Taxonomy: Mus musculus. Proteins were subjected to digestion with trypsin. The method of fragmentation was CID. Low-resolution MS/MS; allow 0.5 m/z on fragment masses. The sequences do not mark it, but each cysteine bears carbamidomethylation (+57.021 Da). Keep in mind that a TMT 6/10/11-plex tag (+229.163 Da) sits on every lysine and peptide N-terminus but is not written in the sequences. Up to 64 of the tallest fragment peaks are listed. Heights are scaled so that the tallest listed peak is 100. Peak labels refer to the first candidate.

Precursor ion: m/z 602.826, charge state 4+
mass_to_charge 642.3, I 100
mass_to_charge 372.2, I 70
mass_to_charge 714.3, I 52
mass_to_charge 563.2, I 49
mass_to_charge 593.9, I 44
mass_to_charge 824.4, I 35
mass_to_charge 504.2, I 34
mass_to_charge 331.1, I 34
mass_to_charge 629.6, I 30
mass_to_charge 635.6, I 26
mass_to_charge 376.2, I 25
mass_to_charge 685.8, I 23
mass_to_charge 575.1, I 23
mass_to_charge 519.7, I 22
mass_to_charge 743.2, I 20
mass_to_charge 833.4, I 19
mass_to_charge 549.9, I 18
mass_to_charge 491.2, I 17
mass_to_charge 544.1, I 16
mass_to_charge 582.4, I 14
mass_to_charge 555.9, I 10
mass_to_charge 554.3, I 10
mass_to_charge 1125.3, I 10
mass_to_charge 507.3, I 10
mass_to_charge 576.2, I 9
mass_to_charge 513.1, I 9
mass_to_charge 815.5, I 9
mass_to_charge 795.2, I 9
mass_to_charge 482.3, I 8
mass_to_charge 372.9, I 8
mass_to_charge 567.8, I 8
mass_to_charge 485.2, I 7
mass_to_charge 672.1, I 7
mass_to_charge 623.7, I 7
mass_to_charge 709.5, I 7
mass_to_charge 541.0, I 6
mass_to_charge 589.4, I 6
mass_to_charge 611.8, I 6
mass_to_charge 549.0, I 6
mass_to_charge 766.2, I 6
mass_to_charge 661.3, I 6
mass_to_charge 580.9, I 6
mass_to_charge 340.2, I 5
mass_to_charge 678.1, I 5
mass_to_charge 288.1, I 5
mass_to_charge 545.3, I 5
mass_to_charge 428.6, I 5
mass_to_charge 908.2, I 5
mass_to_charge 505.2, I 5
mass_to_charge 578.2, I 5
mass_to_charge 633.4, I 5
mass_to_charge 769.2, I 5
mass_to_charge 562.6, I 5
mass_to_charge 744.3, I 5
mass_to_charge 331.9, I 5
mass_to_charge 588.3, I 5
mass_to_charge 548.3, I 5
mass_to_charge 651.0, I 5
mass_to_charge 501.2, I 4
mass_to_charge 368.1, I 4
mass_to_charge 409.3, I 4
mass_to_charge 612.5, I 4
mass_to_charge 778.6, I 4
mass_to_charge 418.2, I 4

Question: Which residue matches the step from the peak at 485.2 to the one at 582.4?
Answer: For a gap of 97.2, the match is proline (P), with residue mass 97.1.

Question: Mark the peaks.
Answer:
m/z 288.1: y(3)++
m/z 331.1: b(1)
m/z 372.2: y(5)++
m/z 376.2: y(1)
m/z 485.2: b(3)
m/z 491.2: b(8)++
m/z 504.2: y(2)
m/z 505.2: y(2) isotope
m/z 519.7: b(9)++
m/z 554.3: b(10)-H2O++ or a(4)
m/z 563.2: b(10)++
m/z 575.1: y(3)
m/z 576.2: y(3) isotope
m/z 582.4: b(4)
m/z 593.9: y(9)++
m/z 611.8: b(11)++
m/z 642.3: y(10)++
m/z 685.8: y(11)++
m/z 714.3: y(12)++
m/z 743.2: y(5)
m/z 744.3: y(5) isotope
m/z 766.2: b(6)
m/z 778.6: y(13)++
m/z 824.4: b(15)-H2O++
m/z 833.4: b(15)++
m/z 1125.3: b(10)

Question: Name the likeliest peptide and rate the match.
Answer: TPGPPSSQGSPVDTQPAAQK
How sure: near certain